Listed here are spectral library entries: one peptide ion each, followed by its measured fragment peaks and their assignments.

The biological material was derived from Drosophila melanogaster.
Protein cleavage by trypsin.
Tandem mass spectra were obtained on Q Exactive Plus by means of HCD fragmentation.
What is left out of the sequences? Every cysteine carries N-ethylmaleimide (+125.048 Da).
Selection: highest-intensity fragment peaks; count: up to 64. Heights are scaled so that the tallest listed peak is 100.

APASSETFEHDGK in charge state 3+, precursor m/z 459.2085
102.056 10 Imm-E
110.072 13 Imm-H
120.081 27 Imm-F
127.112 8
129.102 20 y_1-H2O
130.086 6 y_1-NH3
131.082 6 int. AS-CO
136.076 4
141.102 56 a_2
147.076 3 int. SS-CO
147.113 11 y_1
157.134 4
159.077 8 int. AS
167.055 4
169.097 47 b_2
175.072 3 int. SS
175.119 15
186.124 6 y_2-H2O
189.087 4 int. SE-CO
199.096 4
203.128 4
204.134 33 y_2
217.082 4 int. SE
228.098 5
228.613 4 y_4++
239.095 6
240.134 4 b_3
246.182 4
253.094 6 int. HD
256.129 5 int. PAS
271.177 4
286.103 4
295.103 3
299.062 6
319.161 9 y_3
366.670 5 y_6++
417.194 6 y_7++
429.527 14
430.212 4
435.530 100 y_12+++
441.282 6
456.221 16 y_4
472.205 4 int. PASSE
472.710 5 y_8-H2O++
481.714 5 y_8++
516.227 7 y_9-H2O++
525.232 17 y_9++
551.228 14
555.242 5
559.740 5 y_10-H2O++
567.253 6 y_5-H2O
568.747 33 y_10++
585.264 18 y_5
586.749 5 b_11++
595.258 11 y_11-H2O++
604.265 37 y_11++
630.255 4
652.792 14 y_12++
732.332 16 y_6
833.378 18 y_7
962.424 6 y_8
1004.396 4
1049.454 6 y_9
1136.484 5 y_10
Confidence: 0.99

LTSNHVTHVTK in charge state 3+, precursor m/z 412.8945
86.097 100 Imm-L/I
87.056 2 Imm-N
110.072 8 Imm-H
125.108 3
129.102 18 y_1-H2O
130.086 7 y_1-NH3
136.076 6
142.123 13
143.118 4
147.113 15 y_1
152.071 3
152.107 6
169.134 3
171.113 2
173.129 3
187.144 21 a_2
189.087 2 int. TS
215.139 11 b_2
230.150 6 y_2-H2O
237.135 3 int. HV
248.161 25 y_2
252.109 3 int. NH
281.114 2
321.131 2 int. SNH-H2O
338.183 4 int. HVT
339.142 5 int. SNH
347.229 4 y_3
378.528 2
389.186 3
411.235 13 y_7++
422.179 2
437.251 2 int. VTHV
438.210 2 int. SNHV
438.721 6
440.188 4 int. TSNH
445.728 2 b_8++
459.746 2 y_8-NH3++
468.258 8 y_8++
480.240 2
484.288 4 y_4
489.242 5
502.767 6 y_9-H2O++
503.262 7 y_9-NH3++
511.263 2
511.773 33 y_9++
517.335 2
535.773 2
539.257 4
544.285 4
553.293 8 y_10-H2O++
553.786 10 y_10-NH3++
562.297 60 y_10++
567.289 8
585.336 12 y_5
640.306 2
657.334 4
660.313 2
676.319 2
684.404 9 y_6
759.354 2
775.386 2
777.367 4
821.463 6 y_7
876.434 5
Confidence: 0.99

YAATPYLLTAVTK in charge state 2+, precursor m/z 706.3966
101.071 8
102.055 4
110.072 14
111.733 6
120.081 27
129.102 26 y_1-H2O
130.065 7
130.086 6 y_1-NH3
136.076 63 Imm-Y
145.097 8 int. AT-CO
147.113 17 y_1
155.082 5 int. AT-H2O
157.134 5
159.092 10
172.072 4
173.092 14 int. AT
173.129 6 int. VT-CO
175.119 20
183.149 4
186.124 6
201.123 6 int. VT
207.113 47 a_2
215.139 5 int. LT
216.098 4
226.119 5 int. AAT-H2O
228.135 6
233.129 7 int. PY-CO
235.108 72 b_2
244.130 7 int. AAT
248.160 8 y_2
249.160 4
261.123 7 int. PY
306.145 36 b_3
318.145 4
336.155 5
361.186 4
362.171 10 int. TPY
374.208 6 int. PYL
379.197 8 a_4
389.182 14 b_4-H2O
407.193 16 b_4
418.267 7 y_4
472.224 5
503.303 27 y_9++
519.315 9 y_5
553.826 7 y_10++
580.341 13 y_11-H2O++
618.355 5
621.375 5
632.398 9 y_6
641.365 5
659.378 9 int. PYLLTA
697.392 10 parent-H2O++
722.424 10
733.382 5
745.483 9 y_7
758.448 5
765.397 5
821.936 6
908.547 9 y_8
1005.598 100 y_9
1106.645 14 y_10
1177.684 22 y_11
1248.725 6 y_12
Confidence: 0.99

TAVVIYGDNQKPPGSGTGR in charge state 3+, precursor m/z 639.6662
136.076 8 Imm-Y
145.097 32 a_2
147.113 4
157.097 4
171.113 4 int. AV
171.149 12 int. VV-CO
173.092 62 b_2
175.119 9 y_1
185.165 8 int. VI-CO
199.144 14 int. VV
205.101 4
213.160 5 int. VI
215.140 5
224.963 3
227.139 13
233.096 4
248.161 6
249.160 3
254.151 3 b_3-H2O
272.160 49 b_3
343.234 8 a_4
361.246 6
364.688 9 y_8++
371.206 3 int. NQK
371.229 22 b_4
385.244 3
392.184 3
402.283 3
415.158 4 int. GDNQ
484.314 4 b_5
524.301 3
526.227 3
534.265 3 y_6
549.353 5
549.788 5 y_11++
550.289 7 y_11++ iso1
552.814 6
561.195 4
578.222 5
596.330 3
607.799 3
631.315 17 y_7
635.811 35 y_13++
648.419 12
648.781 3
689.290 4
705.856 3
706.313 7
708.834 6 y_14-NH3++
710.362 4 y_8-H2O
717.342 72 y_14++
728.368 100 y_8
747.487 9
765.376 6 y_15-NH3++
773.884 66 y_15++
802.372 3
819.402 3
823.418 59 y_16++
836.922 3
856.460 9 y_9
872.952 22 y_17++
876.537 4
1270.614 4 y_13
1433.682 3 y_14
Confidence: 0.99

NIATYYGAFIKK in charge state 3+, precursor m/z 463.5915
97.169 6
98.097 6
100.076 5
110.072 11
119.049 8
120.081 33 Imm-F
129.103 33 y_1-H2O
130.087 14 y_1-NH3
136.076 100 Imm-Y
141.102 11
145.097 11 int. AT-CO
147.113 27 y_1
155.118 15
157.134 6 int. IA-CO
159.076 9
162.091 12
173.092 11 int. AT
175.119 5
183.113 19
185.128 4 int. IA
199.181 7
200.140 94 a_2
223.108 17
228.135 15 b_2
233.165 4 int. FI-CO
237.124 42 int. TY-CO
242.186 4 int. IK
248.160 4
251.103 4
261.160 29 int. FI
265.119 13 int. TY
268.184 7 y_4++
275.208 14 y_2
276.135 6 int. GAF
289.155 9
299.139 11
318.145 14
344.035 11
345.037 23
359.028 7
360.029 14
361.026 5
361.245 6
388.291 8 y_3
413.745 9 y_7++
414.710 9
430.091 11
431.087 9
432.568 5
452.241 7
495.277 15 y_8++
535.361 8 y_4
540.745 4
545.800 8 y_9++
572.314 6 y_10-H2O++
581.319 15 y_10++
585.336 4
606.399 6 y_5
639.335 19
663.419 37 y_6
732.405 5
740.397 5
826.482 33 y_7
989.545 17 y_8
Confidence: 0.99

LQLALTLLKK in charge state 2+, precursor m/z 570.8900
84.045 7 Imm-Q-NH3
84.081 14 Imm-K-NH3
86.097 100 Imm-L/I
87.056 4
88.040 6
97.169 5
99.958 3
101.071 5 Imm-Q
102.055 3
110.072 9
112.112 3
120.081 19
129.103 22 y_1-H2O
130.065 4
130.086 7 y_1-NH3
131.118 27
136.076 12
147.113 13 y_1
157.097 3
157.134 3 int. LA-CO
159.113 8
175.119 10
185.129 3 int. LA
185.165 4
197.129 3
199.181 3
201.123 3
208.097 3
212.103 3
214.155 5 a_2
217.098 3
225.124 16 b_2-NH3
234.124 12
241.155 10
242.150 68 b_2
256.165 3
275.208 7 y_2
283.140 5
355.234 9 b_3
381.250 4
388.293 4 y_3
399.260 3 int. LALT
426.270 3 b_4
435.738 6
450.318 3 y_8++
484.585 3
494.336 5
505.342 11 y_9-H2O++
505.836 10 y_9-NH3++
512.344 7
514.349 5 y_9++
553.371 10
556.277 4
602.425 7 y_5
625.429 3
715.509 11 y_6
726.373 9
743.405 4
786.545 26 y_7
790.422 3
870.470 9
899.629 59 y_8
1010.659 5 y_9-NH3
1056.519 3
Confidence: 0.99